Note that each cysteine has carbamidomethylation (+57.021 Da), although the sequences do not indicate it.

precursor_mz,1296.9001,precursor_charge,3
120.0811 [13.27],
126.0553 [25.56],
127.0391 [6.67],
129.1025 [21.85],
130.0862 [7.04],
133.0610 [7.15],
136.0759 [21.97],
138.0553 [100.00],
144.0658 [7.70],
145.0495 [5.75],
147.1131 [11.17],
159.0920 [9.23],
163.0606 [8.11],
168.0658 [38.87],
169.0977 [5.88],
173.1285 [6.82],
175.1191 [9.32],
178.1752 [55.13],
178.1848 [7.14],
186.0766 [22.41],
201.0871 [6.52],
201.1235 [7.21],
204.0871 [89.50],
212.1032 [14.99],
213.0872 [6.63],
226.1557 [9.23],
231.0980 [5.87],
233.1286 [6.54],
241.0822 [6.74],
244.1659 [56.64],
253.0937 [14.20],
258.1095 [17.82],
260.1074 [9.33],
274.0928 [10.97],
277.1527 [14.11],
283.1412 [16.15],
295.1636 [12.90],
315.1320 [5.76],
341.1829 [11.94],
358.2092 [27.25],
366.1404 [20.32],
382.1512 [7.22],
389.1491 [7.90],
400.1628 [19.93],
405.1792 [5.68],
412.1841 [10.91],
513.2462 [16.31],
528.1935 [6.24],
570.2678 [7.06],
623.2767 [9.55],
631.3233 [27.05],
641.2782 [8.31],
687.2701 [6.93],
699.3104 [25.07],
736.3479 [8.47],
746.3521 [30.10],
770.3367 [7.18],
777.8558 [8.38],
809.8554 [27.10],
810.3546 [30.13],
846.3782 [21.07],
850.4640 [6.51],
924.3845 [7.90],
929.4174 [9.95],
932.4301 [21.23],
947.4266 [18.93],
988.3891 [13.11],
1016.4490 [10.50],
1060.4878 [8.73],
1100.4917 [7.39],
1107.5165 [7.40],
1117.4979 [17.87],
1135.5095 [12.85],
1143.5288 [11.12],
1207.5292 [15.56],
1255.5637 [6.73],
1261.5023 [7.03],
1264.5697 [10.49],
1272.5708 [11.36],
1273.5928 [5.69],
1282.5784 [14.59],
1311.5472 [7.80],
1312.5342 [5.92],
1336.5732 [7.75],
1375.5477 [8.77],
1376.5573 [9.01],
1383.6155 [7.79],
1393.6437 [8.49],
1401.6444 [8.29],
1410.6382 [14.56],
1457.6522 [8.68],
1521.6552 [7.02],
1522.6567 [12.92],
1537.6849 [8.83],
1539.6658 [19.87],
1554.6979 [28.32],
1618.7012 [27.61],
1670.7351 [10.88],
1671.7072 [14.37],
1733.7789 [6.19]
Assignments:
| m/z | ion |
|---|---|
| 244.1659 | y2 |
| 810.3546 | y13^2+ 13C |
| 746.3521 | y6 |
| 1554.6979 | y13-64 |
| 1618.7012 | y13 |
| 358.2092 | y3 |
| 809.8554 | y13^2+ |
| 631.3233 | y5 |
| 699.3104 | b6 |
| 129.1025 | y1-18 |
| 932.4301 | y7 |
| 846.3782 | b7 |
| 400.1628 | b3 |
| 1539.6658 | b13 |
| 947.4266 | b8 |
| 1117.4979 | b10-18 |
| 513.2462 | b4 |
| 283.1412 | ANP internal |
| 1207.5292 | y9 |
| 1282.5784 | b11 |
| 1410.6382 | b12 |
| 253.0937 | b2 |
| 120.0811 | F immonium |
| 1522.6567 | b13-17 |
| 1135.5095 | b10 |
| 341.1829 | y3-17 |
| 1272.5708 | y10-64 |
| 147.1131 | y1 |
| 1143.5288 | y9-64 |
| 412.1841 | PGQE internal |
| 1016.4490 | b9-18 |
| 1264.5697 | b11-18 |
| 929.4174 | b8-18 |
| 159.0920 | W immonium |
| 226.1557 | y2-18 |
| 1060.4878 | y8 |
| 1457.6522 | y12-64 |
| 777.8558 | y13-64^2+ |
| 389.1491 | QEM internal |
| 1336.5732 | y10 |
| 1107.5165 | a10 |
| 382.1512 | b3-18 |
| 770.3367 | b13^2+ |
| 570.2678 | b5 |
| 130.0862 | y1-17 |
| 1521.6552 | y12 |
| 315.1320 | QEG internal |
| 405.1792 | FQE internal |
Interpretation: HDFIGEFTSTFQEMQEGTANPGQEM[Oxidation]QWDCINPK
How sure: 99%
Modified residues: oxidation on M25 | Chemical formula: C167H242N44O58S3 | Observed mass: 3887.678 Da | Order not fixed by the main ion series: H1-D2, S9-T10, M14-N20, G22-Q23, C29-I30

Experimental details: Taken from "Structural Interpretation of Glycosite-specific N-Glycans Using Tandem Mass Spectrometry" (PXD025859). Proteins were proteolysed with trypsin. The mass spectrometer used was Orbitrap Fusion Lumos, with HCD as the fragmentation method.